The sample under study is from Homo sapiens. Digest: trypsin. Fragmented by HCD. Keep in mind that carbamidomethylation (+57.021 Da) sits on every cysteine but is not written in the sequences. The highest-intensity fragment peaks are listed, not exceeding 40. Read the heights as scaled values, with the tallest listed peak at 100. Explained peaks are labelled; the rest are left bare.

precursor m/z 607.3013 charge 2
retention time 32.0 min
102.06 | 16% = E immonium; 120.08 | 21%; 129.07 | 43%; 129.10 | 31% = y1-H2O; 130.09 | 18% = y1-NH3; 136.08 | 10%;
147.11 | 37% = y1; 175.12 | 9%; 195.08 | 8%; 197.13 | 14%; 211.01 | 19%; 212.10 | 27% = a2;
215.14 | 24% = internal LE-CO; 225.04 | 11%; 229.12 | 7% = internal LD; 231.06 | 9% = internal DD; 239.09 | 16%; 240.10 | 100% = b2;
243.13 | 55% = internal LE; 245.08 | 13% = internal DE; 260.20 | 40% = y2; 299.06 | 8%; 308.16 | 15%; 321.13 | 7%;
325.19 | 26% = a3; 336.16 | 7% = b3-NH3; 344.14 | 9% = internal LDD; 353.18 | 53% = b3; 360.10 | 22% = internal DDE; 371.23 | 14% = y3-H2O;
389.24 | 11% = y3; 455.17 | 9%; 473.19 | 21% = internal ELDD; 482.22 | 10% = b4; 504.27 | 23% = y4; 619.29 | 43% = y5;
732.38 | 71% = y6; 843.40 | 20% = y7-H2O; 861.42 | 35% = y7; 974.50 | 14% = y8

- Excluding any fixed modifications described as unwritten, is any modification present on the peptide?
  Yes, the peptide has cyclisation to pyroglutamate on the N-terminus.

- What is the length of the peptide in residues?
  Peptide length = 10 residues.

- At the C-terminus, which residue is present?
  Lysine, K.

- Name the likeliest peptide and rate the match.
  (-17.03)-QQLELDDELK
Estimated confidence: 99%